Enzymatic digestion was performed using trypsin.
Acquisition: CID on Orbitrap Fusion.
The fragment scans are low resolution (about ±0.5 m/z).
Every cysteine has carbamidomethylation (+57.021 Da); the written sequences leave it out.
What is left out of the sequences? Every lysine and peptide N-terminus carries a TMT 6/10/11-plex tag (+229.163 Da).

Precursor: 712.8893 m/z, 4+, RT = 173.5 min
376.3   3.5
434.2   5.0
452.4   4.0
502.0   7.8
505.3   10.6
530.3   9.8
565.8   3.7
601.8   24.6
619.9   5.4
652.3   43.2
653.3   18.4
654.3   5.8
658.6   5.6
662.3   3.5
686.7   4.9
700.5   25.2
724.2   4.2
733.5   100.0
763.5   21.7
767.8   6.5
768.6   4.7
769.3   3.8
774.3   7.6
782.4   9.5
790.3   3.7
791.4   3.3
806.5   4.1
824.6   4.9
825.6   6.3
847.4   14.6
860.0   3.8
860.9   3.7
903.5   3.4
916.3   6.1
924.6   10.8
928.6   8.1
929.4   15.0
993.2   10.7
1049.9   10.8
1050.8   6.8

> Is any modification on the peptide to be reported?
Nope.

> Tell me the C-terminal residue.
R = arginine.

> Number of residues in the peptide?
24 residues in total.

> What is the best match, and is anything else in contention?
STTTIGLVQALGAHLYQNVFACVR
Probability: 99%

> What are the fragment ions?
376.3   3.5 [y6 2+]
434.2   5.0 [y3]
452.4   4.0 [?]
502.0   7.8 [?]
505.3   10.6 [y4]
530.3   9.8 [?]
565.8   3.7 [?]
601.8   24.6 [?]
619.9   5.4 [?]
652.3   43.2 [y5]
653.3   18.4 [y5 iso1]
654.3   5.8 [?]
658.6   5.6 [?]
662.3   3.5 [?]
686.7   4.9 [?]
700.5   25.2 [?]
724.2   4.2 [?]
733.5   100.0 [b5]
763.5   21.7 [?]
767.8   6.5 [y13 2+]
768.6   4.7 [?]
769.3   3.8 [?]
774.3   7.6 [?]
782.4   9.5 [?]
790.3   3.7 [?]
791.4   3.3 [?]
806.5   4.1 [?]
824.6   4.9 [y14 2+]
825.6   6.3 [?]
847.4   14.6 [y7-H2O or b15 2+]
860.0   3.8 [y15 2+]
860.9   3.7 [?]
903.5   3.4 [b7]
916.3   6.1 [?]
924.6   10.8 [?]
928.6   8.1 [b16 2+]
929.4   15.0 [?]
993.2   10.7 [?]
1049.9   10.8 [b18 2+]
1050.8   6.8 [?]

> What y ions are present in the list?
y3, y4, y5, y6, y13, y14 and y15.

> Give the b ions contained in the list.
b5, b7, b16 and b18.

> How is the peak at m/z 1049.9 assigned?
m/z: 1049.9 | Ion: b18 2+ | Description: the first 18 residues (STTTIGLVQALGAHLYQN), charge 2+